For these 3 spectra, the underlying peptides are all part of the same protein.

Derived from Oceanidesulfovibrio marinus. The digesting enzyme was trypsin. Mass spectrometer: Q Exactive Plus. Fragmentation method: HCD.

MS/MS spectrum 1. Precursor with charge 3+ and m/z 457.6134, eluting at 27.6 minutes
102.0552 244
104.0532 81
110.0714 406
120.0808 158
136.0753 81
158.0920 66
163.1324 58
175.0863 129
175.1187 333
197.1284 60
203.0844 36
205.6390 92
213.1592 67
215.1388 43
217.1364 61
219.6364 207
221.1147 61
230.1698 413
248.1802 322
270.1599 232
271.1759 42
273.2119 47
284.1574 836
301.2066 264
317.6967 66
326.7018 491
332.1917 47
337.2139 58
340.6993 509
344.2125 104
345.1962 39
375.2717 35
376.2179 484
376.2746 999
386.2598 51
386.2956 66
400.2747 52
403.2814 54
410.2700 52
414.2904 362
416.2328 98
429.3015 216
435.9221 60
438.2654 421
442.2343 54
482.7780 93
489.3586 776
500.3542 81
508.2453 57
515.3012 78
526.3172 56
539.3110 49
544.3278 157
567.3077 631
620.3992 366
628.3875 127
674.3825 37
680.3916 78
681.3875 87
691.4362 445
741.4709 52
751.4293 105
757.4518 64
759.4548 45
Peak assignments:
| m/z | ion |
|---|---|
| 376.2746 | y1 |
| 489.3586 | y2 |
| 620.3992 | y3 |
| 691.4362 | y4 |
| 301.2066 | b1 |
| 438.2654 | b2 |
| 219.6364 | b2^2 |
| 567.3077 | b3 |
| 284.1574 | b3^2 |
| 680.3916 | b4 |
| 340.6993 | b4^2 |
| 751.4293 | b5 |
| 376.2179 | b5^2 |
| 273.2119 | a1 |
| 410.2700 | a2 |
| 539.3110 | a3 |
| 203.0844 | int(AM) |
| 102.0552 | E immonium |
| 104.0532 | M immonium |
| 110.0714 | H immonium |
| 230.1698 | cleaved tag |
Potential peptides: {"[TMT6plex]-AHEIAMLK[TMT6plex]": "confident"}

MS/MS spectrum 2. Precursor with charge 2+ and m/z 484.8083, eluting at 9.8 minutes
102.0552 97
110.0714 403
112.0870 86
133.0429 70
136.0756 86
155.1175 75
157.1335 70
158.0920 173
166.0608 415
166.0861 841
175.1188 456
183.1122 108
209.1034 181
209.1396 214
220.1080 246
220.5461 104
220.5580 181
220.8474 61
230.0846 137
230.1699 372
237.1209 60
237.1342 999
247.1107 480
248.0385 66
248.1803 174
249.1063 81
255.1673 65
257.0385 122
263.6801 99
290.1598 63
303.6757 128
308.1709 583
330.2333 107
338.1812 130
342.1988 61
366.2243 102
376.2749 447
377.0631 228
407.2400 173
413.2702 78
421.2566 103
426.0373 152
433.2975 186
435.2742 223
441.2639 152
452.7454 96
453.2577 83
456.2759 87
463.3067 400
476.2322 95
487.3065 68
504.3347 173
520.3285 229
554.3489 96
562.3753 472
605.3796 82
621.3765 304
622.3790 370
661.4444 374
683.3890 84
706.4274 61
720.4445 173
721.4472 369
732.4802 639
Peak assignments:
| m/z | ion |
|---|---|
| 376.2749 | y1 |
| 463.3067 | y2 |
| 562.3753 | y3 |
| 661.4444 | y4 |
| 732.4802 | y5 |
| 435.2742 | y6^2 |
| 237.1342 | b2 |
| 308.1709 | b3 |
| 407.2400 | b4 |
| 290.1598 | b3-H2O |
| 209.1396 | a2 |
| 110.0714 | H immonium |
| 230.1699 | cleaved tag |
Potential peptides: {"VHAVVSK[TMT6plex]": "confident"}

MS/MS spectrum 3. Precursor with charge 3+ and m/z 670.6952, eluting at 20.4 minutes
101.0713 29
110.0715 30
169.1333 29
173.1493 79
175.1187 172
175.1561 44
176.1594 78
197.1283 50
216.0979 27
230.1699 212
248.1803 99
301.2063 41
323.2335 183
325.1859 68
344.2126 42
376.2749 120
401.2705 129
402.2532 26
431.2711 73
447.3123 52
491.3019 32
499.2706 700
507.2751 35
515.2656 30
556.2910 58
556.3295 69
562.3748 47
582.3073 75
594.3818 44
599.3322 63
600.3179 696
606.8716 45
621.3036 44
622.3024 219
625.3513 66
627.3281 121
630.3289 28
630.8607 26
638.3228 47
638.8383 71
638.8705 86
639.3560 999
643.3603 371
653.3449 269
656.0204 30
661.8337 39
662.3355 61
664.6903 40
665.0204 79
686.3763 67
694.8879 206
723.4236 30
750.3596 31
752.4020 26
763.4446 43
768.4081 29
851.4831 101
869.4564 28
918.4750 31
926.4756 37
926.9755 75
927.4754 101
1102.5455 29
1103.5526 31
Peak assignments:
| m/z | ion |
|---|---|
| 175.1187 | y1 |
| 323.2335 | y3^2 |
| 431.2711 | y5^2 |
| 630.8607 | y9^2 |
| 694.8879 | y10^2 |
| 752.4020 | y11^2 |
| 556.2910 | y12^3 |
| 344.2126 | b1 |
| 507.2751 | b2 |
| 622.3024 | b3 |
| 750.3596 | b4 |
| 918.4750 | b12^2 |
| 686.3763 | y10-NH3^2 |
| 664.6903 | p-H2O^3 |
| 665.0204 | p-NH3^3 |
| 101.0713 | Q immonium |
| 230.1699 | cleaved tag |
Potential peptides: {"[TMT6plex]-NYN[Deamidated]QQAAETDLK[TMT6plex]R": "confident"}

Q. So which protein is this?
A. Hydantoinase/oxoprolinase family protein (DQK91_07340, A0A6P1ZMB1).

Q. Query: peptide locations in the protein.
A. VHAVVSK (134-140), AHEIAMLK (147-154), NYNQQAAETDLKR (487-499).

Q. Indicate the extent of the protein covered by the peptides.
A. 28 of 553 residues; coverage 5%.